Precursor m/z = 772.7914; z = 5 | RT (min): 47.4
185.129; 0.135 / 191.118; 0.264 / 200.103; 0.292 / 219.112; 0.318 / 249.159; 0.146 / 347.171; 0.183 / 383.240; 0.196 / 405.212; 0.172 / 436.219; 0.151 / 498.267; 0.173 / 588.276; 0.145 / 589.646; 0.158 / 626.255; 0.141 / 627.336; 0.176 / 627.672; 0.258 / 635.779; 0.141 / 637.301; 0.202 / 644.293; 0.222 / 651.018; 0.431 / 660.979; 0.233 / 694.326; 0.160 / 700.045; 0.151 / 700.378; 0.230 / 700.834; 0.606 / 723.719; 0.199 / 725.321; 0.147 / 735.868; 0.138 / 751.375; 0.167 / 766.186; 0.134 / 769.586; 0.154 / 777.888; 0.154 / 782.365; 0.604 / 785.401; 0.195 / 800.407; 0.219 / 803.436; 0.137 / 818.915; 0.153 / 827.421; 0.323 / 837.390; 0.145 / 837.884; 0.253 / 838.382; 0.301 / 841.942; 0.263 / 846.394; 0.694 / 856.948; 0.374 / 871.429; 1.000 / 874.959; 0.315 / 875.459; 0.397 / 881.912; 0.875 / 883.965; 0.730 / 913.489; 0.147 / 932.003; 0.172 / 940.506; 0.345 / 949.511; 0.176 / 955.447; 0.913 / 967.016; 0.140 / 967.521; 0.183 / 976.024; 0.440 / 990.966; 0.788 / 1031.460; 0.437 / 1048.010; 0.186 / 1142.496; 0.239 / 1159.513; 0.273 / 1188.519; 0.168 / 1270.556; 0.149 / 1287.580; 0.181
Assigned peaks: 185.129: internal AL, 191.118: internal AF-CO, 200.103: internal AQ, 219.112: internal AF, 347.171: internal FAQ, 383.240: y3, 405.212: internal QYL, 436.219: y7++, 498.267: y4, 588.276: y14+++, 589.646: b14+++, 626.255: internal PFEDH, 627.336: b15+++, 627.672: b15+++ isotope, 635.779: y10-NH3++, 637.301: y15+++, 644.293: y10++, 651.018: b16+++, 660.979: y16+++, 700.045: b17+++, 700.378: b17+++ isotope, 700.834: y11++, 723.719: b18+++, 725.321: internal PFEDHV, 777.888: b12++, 782.365: y12++, 818.915: b13-NH3++, 827.421: b13++, 837.390: y13-H2O++, 837.884: y13-NH3++, 838.382: y13-NH3++ isotope, 846.394: y13++, 871.429: y7, 874.959: b14-H2O++, 875.459: b14-H2O++ isotope, 881.912: y14++, 883.965: b14++, 940.506: b15++, 955.447: y15++, 967.016: b16-H2O++, 967.521: b16-H2O++ isotope, 976.024: b16++, 990.966: y16++, 1031.460: y8, 1142.496: y9-NH3, 1159.513: y9, 1270.556: y10-NH3, 1287.580: y10
Call: FK[+162.0528]DLGEENFKALVLIAFAQYLQQC[+57.0215]PFEDHVK
Certainty: 50%
Runners-up: FKDLGEENFK[+162.0528]ALVLIAFAQYLQQC[+57.0215]PFEDHVK [5%]
The fragments leave the site open.
Neutral mass: 3858.921 Da

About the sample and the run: Recorded for this sample: material: plasma. Digestion of the proteins employed trypsin. The method of fragmentation was HCD.